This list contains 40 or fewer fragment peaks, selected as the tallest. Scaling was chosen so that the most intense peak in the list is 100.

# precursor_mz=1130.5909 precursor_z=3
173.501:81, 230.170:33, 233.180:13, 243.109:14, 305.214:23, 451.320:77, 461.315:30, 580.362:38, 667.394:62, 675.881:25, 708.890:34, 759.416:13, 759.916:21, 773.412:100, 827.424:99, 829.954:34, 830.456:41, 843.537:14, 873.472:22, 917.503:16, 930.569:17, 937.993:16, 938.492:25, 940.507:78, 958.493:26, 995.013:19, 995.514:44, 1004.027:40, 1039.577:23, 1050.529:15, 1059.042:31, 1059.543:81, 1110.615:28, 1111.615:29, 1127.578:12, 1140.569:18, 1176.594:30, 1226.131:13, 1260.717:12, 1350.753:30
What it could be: {"[+304.2071]-RPVSVSPSSSQEISENQYAVIC[+57.0215]SEK[+304.2071]": "confident, 99%"}
PTMs: a TMTpro tag on the N-terminus, carbamidomethylation on C22 and a TMTpro tag on K25 | Formula: C132[13C]14H239N35[15N]4O50S | Calculated mass: 3388.7430 Da | Precursor error: +2.3 ppm | Matched intensity: 68% | Cleavages seen: 17 of 24 | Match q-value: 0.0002 | Taxon: Rattus norvegicus | Stretches of unproven order: P2-V5, P7-Q11
Assigned peaks:
173.501:81 (unassigned), 230.170:33 (unassigned), 233.180:13 (unassigned), 243.109:14 (NQ internal), 305.214:23 (whole tag), 451.320:77 (y1), 461.315:30 (b1), 580.362:38 (y2), 667.394:62 (y3), 675.881:25 (unassigned), 708.890:34 (b11++), 759.416:13 (unassigned), 759.916:21 (unassigned), 773.412:100 (b12++), 827.424:99 (y4), 829.954:34 (b13++), 830.456:41 (b13++ iso1), 843.537:14 (b5), 873.472:22 (b14++), 917.503:16 (unassigned), 930.569:17 (b6), 937.993:16 (b15++), 938.492:25 (b15++ iso1), 940.507:78 (y5), 958.493:26 (unassigned), 995.013:19 (b16++), 995.514:44 (b16++ iso1), 1004.027:40 (unassigned), 1039.577:23 (y6), 1050.529:15 (b17-NH3++), 1059.042:31 (b17++), 1059.543:81 (unassigned), 1110.615:28 (y7), 1111.615:29 (y7 iso1), 1127.578:12 (unassigned), 1140.569:18 (b18++), 1176.594:30 (unassigned), 1226.131:13 (unassigned), 1260.717:12 (unassigned), 1350.753:30 (unassigned)

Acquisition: Sample species: Rattus norvegicus. Whole brain lysed in urea, Lys-C and trypsin digestion, 11-plex or 16-plex TMT labelling, offline basic reversed-phase fractionation, acidic LC-MS/MS on Orbitrap Fusion. Sample conditions: material: whole brain. The digesting enzyme was trypsin. Acquired on Orbitrap Fusion with HCD.